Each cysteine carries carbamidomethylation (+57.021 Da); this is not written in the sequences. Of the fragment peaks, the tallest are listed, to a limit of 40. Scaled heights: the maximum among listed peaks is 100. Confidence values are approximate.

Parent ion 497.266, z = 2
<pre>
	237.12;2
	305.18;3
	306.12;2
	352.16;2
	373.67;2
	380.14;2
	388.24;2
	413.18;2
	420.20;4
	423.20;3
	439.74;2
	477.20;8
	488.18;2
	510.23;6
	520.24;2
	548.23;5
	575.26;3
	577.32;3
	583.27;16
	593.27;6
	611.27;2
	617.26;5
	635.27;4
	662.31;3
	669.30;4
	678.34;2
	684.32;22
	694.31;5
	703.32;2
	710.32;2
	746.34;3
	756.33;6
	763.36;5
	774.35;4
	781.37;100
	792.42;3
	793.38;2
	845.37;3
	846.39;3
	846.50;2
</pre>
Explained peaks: 305.18: y3 +ASK | 420.20: y4 +D | 583.27: y5 +Y | 684.32: y6 +T | 781.37: y7 +P | 763.36: y7-H2O | 380.14: int TYD | 477.20: int PTYD | 548.23: int PTYDA | 635.27: int PTYDAS
Top hit: VLPTYDASK (confidence 99%)
Explained intensity: 66%
Source protein: Filamin-B (FLNB, O75369)
Location: 1511-1519
Protein's organism: Homo sapiens
Order taken from the database: V1-L2, A7-K9

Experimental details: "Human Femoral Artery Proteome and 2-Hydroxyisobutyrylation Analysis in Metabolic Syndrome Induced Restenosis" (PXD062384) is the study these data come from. Sample source (organism): Homo sapiens. The proteins had been digested by trypsin. Acquisition instrument: timsTOF Pro. Processing: isotope clusters collapsed and converted to charge 1; other peaks left as measured.